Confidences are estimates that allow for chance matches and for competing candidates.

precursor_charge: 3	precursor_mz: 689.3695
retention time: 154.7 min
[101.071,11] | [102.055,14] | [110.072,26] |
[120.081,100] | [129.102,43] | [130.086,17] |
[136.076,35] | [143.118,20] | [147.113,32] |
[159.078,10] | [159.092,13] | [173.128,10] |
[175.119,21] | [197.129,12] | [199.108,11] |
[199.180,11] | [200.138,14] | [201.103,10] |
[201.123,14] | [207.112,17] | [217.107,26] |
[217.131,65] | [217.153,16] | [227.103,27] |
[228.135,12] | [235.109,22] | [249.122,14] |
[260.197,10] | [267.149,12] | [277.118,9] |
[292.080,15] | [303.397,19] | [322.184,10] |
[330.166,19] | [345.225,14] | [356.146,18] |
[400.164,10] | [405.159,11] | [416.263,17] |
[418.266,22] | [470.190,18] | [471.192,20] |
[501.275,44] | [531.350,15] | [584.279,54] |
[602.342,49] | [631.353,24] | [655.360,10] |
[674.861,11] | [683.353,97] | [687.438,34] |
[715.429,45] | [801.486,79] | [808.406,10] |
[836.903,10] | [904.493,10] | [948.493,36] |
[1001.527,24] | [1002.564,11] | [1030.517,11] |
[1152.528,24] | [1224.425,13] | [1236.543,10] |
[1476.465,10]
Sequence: FDHALVPEENINGVISALK (near certain)
Elemental formula: C93H148N24O29 | Calculated mass: 2065.0844 Da | Bond coverage: 11 of 18 | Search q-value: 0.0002 | Organism: Homo sapiens | Observed mass: 2065.087 Da | Order not fixed by the main ion series: F1-H3, P7-N10, G13-V14, S16-A17
Ion assignments: 102.055 -> immonium E, 110.072 -> immonium H, 120.081 -> immonium F, 129.102 -> y1-H2O, 130.086 -> y1-NH3, 147.113 -> y1, 201.123 -> y4-NH3++, 235.109 -> a2, 260.197 -> y2, 356.146 -> internal-PEE, 400.164 -> b3, 418.266 -> y4, 470.190 -> internal-PEEN, 471.192 -> b4, 531.350 -> y5, 584.279 -> b5, 655.360 -> a6, 683.353 -> b6, 687.438 -> y7, 801.486 -> y8, 1152.528 -> b10

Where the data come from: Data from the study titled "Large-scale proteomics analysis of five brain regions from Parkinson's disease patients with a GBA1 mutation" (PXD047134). This one is from Homo sapiens. Sample details: material: brain tissue; clinical group: idiopathic Parkinson's disease. Protease: trypsin. Measured on Q Exactive HF (HCD).